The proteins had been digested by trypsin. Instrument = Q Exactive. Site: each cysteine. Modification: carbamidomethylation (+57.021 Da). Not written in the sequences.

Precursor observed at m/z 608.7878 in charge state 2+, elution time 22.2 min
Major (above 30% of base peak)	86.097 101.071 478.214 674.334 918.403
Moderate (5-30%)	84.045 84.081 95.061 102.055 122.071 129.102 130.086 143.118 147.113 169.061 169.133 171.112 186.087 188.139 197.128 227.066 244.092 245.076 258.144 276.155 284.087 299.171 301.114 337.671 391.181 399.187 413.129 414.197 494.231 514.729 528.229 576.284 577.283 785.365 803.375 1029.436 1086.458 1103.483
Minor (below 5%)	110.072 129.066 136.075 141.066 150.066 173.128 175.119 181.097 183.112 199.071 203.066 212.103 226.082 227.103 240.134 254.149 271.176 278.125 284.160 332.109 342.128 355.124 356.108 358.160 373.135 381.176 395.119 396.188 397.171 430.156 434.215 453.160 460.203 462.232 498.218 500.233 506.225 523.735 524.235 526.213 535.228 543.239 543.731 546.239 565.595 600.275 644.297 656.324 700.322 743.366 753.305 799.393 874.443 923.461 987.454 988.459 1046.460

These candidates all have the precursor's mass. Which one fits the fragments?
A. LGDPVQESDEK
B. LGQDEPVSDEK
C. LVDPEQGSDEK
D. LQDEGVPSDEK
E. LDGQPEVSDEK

Option: B; peptide: LGQDEPVSDEK. Matching b and y ions: 8 for A, 16 for B, 6 for C, 8 for D and 9 for E.

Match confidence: 0.99
Peak labels: immonium E-H2O (84.045), immonium K-NH3 (84.081), immonium L/I (86.097), immonium Q (101.071), immonium E (102.055), y1-H2O (129.102), y1-NH3 (130.086), a2 (143.118), y1 (147.113), int PV-CO (169.133), b2 (171.112), int GQ (186.087), int PV (197.128), int SD (203.066), int DE-H2O (227.066), int EP (227.103), int QD (244.092), int DE (245.076), y2-H2O (258.144), a3 (271.176), y2 (276.155), int PVS (284.160), b3 (299.171), int GQD (301.114), int SDE (332.109), y6²⁺ (337.671), int DEP (342.128), int QDE-H2O (355.124), int QDE (373.135), y3 (391.181), b4-H2O (396.188), b4-NH3 (397.171), int PVSD (399.187), b4 (414.197), int GQDE (430.156), y4-H2O (460.203), y4 (478.214), y9-H2O²⁺ (514.729), y9²⁺ (523.735), y9²⁺ isotope (524.235), b5-NH3 (526.213), int PVSDE (528.229), b5 (543.239), y10-NH3²⁺ (543.731), y5 (577.283), p-NH3²⁺ (600.275), y6-H2O (656.324), y6 (674.334), y7-H2O (785.365), y7 (803.375), y8 (918.403), y9-NH3 (1029.436), y9 (1046.460), y10-NH3 (1086.458), y10 (1103.483)